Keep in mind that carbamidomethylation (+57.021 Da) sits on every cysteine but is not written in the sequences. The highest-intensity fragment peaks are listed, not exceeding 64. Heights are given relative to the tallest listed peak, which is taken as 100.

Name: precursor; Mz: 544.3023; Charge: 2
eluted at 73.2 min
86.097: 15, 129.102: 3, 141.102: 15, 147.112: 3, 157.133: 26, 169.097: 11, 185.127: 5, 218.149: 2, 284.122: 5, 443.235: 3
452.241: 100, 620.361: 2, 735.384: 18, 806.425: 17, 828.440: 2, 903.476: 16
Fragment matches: 86.097 imm. L/I; 129.102 y1-H2O; 141.102 int PA-CO; 147.112 y1; 157.133 a2; 169.097 int PA; 185.127 b2; 218.149 y2; 284.122 int PAD; 443.235 y9-H2O 2+; 452.241 y9 2+; 620.361 y6; 735.384 y7; 806.425 y8; 903.476 y9
Leading candidate: ALPADTSITAK (confidence 99%)
PTMs: none
Error: -1.9 ppm
Bonds covered: 6 of 10
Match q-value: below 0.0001
Protein: Organic hydroperoxide resistance protein (ohr, Q88LR9)
Protein positions: 75-85
Residues whose order the peaks leave open: A1-L2, T6-T9

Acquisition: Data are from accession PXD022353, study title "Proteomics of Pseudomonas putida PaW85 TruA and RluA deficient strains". The sample originates from Pseudomonas putida KT2440. Experimental condition: strain: PaW85 (KT2440 isogenic); material: whole cells; genotype: wild type; medium: M9 glucose + casamino acids; time: mid-log phase. Proteolytic enzyme: trypsin. Mass spectrometer: LTQ Orbitrap XL.